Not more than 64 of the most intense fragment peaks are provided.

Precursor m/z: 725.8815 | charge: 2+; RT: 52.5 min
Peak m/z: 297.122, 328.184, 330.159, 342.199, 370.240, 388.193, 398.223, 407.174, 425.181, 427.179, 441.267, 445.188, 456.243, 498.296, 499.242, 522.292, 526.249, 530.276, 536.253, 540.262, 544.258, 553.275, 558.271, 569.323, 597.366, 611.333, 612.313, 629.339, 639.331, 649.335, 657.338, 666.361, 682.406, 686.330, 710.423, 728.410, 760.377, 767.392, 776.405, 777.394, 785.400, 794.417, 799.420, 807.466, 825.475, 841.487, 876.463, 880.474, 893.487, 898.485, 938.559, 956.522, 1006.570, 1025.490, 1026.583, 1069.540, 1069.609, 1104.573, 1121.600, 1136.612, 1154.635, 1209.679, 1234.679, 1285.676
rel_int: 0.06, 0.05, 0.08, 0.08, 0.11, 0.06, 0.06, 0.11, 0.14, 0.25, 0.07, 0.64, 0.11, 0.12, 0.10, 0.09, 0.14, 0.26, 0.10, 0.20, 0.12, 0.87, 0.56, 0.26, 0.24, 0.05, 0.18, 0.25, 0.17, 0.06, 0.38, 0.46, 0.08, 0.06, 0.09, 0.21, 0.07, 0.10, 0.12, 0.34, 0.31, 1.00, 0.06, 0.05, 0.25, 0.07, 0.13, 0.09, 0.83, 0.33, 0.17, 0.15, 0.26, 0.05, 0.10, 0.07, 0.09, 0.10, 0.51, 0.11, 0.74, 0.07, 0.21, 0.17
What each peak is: y2 (297.122), y3 (425.181), y4 (553.275), y5 (666.361), y6 (794.417), y7 (893.487), y8 (1006.570), y9 (1121.600), y10 (1234.679), b3 (330.159), b4 (445.188), b5 (558.271), b6 (657.338), b7 (785.400), b8 (898.485), b9 (1026.583), b10 (1154.635), b11 (1285.676), y3-H2O (407.174), y4-NH3 (536.253), y5-NH3 (649.335), y6-NH3 (777.394), y7-NH3 (876.463), y9-NH3 (1104.573), b4-H2O (427.179), b5-H2O (540.262), b6-H2O (639.331), b7-H2O (767.392), b8-H2O (880.474), b10-H2O (1136.612), a5 (530.276), a6 (629.339), int(DLV) (328.184), int(IDL) (342.199), int(QIK) (370.240), int(KQM) (388.193), int(IDLV) (441.267), int(DLVQ) (456.243), int(QIKQ) (498.296)
Candidate peptides:
* SEIDLVQIKQMF (confidence 99%)
Mods: none | Precursor mass error: -3.7 ppm | Share of listed intensity explained: 78% | Bond coverage: 10 of 11 | Protein: Annexin A7 (ANXA7, P20073) | Residues: 447-458 | Taxon: Homo sapiens | Precursor neutral mass: 1449.748 Da | Residues the ladder does not order: S1-E2

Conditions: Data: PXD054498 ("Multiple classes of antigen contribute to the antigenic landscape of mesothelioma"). The sample was prepared from Homo sapiens. Conditions of this sample: material: pleural effusion cells; clinical group: epithelioid malignant pleural mesothelioma; extract: HLA class I peptides (W6/32 immunoprecipitation). Sample preparation did not include digestion with a protease. Measurements were performed with Bruker Daltonics timsTOF series as the instrument.